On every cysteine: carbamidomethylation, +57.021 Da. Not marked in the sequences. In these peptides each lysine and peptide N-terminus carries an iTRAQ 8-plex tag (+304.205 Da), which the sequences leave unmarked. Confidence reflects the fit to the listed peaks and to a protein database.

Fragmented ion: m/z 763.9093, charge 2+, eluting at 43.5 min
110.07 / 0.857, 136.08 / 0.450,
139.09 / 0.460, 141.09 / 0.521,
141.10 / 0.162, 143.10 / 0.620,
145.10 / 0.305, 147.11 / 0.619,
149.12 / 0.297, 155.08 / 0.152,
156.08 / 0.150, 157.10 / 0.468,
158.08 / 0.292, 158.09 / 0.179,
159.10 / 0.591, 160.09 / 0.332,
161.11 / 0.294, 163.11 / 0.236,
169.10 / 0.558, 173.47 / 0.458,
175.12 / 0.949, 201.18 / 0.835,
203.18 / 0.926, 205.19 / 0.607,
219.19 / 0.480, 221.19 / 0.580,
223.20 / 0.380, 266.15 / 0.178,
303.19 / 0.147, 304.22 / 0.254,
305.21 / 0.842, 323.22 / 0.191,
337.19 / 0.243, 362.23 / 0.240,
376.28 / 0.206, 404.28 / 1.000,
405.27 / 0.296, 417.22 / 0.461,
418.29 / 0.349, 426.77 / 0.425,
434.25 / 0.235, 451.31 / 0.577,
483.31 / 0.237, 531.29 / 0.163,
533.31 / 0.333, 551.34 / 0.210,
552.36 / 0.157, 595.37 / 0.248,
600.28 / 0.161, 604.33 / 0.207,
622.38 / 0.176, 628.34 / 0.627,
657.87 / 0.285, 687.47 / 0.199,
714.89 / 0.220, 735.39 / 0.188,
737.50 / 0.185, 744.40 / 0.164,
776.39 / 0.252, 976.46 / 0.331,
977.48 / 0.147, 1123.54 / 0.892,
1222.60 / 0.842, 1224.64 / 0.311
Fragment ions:
175.12  y1+
533.31  y5+
776.39  y7+
976.46  y9+
1123.54  y10+
404.28  b1+
551.34  b2+
622.38  b3+
158.09  y1-NH3+
977.48  b6-NH3+
376.28  a1+
Leading candidate: VFAENETGLSR
Conf.: firm, 99%
Elemental formula: C59[13C]7H107N18[15N]O22 | Precursor error: -0.2 ppm | Share of listed intensity explained: 19% | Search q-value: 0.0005 | Measured neutral mass: 1525.804 Da

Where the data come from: The sample comes from Sus scrofa domesticus. Sample conditions: run type: fraction series; strain: Duroc x Landrace x Large White crossbred; material: longissimus dorsi skeletal muscle; multiplexed diets: control (1.31% lysine), lysine deficiency (0.83% lysine), lysine rescue, pooled reference; fraction: 12. Digestion of the proteins employed trypsin. Fragmentation by HCD; spectra measured on Orbitrap Fusion.